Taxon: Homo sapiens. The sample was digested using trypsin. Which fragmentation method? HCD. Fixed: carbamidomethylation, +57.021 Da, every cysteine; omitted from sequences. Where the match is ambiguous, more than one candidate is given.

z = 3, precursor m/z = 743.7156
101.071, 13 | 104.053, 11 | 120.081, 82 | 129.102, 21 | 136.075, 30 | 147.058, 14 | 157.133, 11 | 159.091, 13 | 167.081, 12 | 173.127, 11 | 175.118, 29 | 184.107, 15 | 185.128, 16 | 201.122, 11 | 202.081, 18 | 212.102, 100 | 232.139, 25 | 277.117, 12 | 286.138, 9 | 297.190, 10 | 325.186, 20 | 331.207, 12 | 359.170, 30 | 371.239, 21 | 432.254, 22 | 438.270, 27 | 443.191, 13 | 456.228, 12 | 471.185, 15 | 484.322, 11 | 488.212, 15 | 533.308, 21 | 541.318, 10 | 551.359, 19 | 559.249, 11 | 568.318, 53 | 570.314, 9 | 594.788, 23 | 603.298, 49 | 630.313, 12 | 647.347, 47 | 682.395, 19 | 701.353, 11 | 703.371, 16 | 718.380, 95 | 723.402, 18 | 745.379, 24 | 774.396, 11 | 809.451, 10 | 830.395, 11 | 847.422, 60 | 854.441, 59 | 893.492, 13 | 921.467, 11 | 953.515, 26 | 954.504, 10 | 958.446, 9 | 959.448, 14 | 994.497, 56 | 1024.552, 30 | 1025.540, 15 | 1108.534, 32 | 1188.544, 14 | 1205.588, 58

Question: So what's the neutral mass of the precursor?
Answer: 2228.125 Da [(m/z − 1.00728) × 3].

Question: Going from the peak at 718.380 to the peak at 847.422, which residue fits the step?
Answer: The match is glutamate (E): gap 129.042, residue mass 129.043.

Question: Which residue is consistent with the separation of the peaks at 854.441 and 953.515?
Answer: The gap equals 99.074 and corresponds to valine (V), which has a residue mass of 99.068.

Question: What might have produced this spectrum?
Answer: MPGGLLLGDVAPNFEANTTVGR - confident

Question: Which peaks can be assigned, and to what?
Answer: 104.053 (immonium M), 120.081 (immonium F), 173.127 (internal TV-CO), 175.118 (y1), 184.107 (internal PN-CO), 201.122 (internal TV), 212.102 (internal PN), 232.139 (y2), 277.117 (internal FE), 286.138 (internal LGD), 325.186 (internal PGGL), 331.207 (y3), 359.170 (internal PNF), 432.254 (y4), 438.270 (internal PGGLL), 456.228 (b5), 488.212 (internal PNFE), 533.308 (y5), 559.249 (internal PNFEA), 594.788 (y11-NH3^2+), 603.298 (y11^2+), 630.313 (y6-NH3), 647.347 (y6), 682.395 (b7), 701.353 (y7-NH3), 718.380 (y7), 830.395 (y8-NH3), 847.422 (y8), 854.441 (b9), 953.515 (b10), 994.497 (y9), 1024.552 (b11), 1108.534 (y10), 1188.544 (y11-NH3), 1205.588 (y11)

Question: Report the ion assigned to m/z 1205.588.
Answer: What appears at m/z 1205.588 is y11, namely the last 11 residues (PNFEANTTVGR), charge 1+.

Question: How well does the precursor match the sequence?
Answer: Error -0.4 ppm vs. calculated m/z 743.7159.

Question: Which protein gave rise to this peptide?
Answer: Peroxiredoxin-6 (PRDX6, P30041), residues 1 to 22.

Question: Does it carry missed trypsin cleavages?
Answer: Count: 0.